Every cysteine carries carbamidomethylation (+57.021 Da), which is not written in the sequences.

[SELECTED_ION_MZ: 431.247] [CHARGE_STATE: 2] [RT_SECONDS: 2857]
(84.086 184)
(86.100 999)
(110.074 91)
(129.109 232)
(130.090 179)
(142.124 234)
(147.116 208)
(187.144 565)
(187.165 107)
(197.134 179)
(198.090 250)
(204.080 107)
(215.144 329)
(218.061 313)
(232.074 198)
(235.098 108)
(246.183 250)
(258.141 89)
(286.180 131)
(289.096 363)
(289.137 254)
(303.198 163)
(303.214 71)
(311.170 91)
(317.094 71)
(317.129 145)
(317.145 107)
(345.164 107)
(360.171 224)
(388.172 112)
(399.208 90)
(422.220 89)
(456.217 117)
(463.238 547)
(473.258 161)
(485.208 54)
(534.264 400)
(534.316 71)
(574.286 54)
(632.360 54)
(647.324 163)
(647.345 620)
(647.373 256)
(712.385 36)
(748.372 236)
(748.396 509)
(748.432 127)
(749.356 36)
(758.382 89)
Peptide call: ITLACGVK [very strong]
Modified residues: only the fixed ones
Chemical formula: C37H68N10O11S
Explained intensity: 35%
Taxon: Helicobacter pylori
Neutral mass: 860.479 Da
Order not fixed by the main ion series: V7-K8
Explained peaks:
187.14	a2
246.18	y2
286.18	y3-NH3
289.10	int. ACG
303.20	y3
463.24	y4
534.26	y5
647.35	y6
748.40	y7

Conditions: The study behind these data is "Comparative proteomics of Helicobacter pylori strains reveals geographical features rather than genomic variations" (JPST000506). Sample details: organism: Helicobacter pylori. Enzyme used for proteolysis: trypsin.